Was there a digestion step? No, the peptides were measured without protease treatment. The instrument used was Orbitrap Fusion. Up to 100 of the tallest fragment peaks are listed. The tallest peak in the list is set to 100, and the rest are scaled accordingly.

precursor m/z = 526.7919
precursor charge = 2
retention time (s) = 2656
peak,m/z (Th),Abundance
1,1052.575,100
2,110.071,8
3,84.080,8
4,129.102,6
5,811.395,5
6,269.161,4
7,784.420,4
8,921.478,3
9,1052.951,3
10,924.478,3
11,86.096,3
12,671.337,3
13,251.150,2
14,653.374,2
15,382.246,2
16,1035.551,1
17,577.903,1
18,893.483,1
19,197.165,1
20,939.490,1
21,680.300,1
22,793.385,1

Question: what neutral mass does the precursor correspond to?
1051.569 Da = 2 × (m/z − 1.00728).

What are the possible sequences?
KLAQDDLHI [almost certain]

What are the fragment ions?
1052.575 is parent, 110.071 is Imm-H, 84.080 is Imm-K-NH3, 811.395 is y7, 269.161 is y2, 784.420 is b7, 921.478 is b8, 924.478 is y8, 86.096 is Imm-L/I, 671.337 is b6, 251.150 is y2-H2O, 382.246 is y3, 893.483 is a8, 793.385 is y7-H2O

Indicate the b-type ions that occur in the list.
b6, b7 and b8.

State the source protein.
Large ribosomal subunit protein uL4m (MRPL4, Q9BYD3), residues 181 to 189.

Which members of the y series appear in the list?
y2, y3, y7 and y8.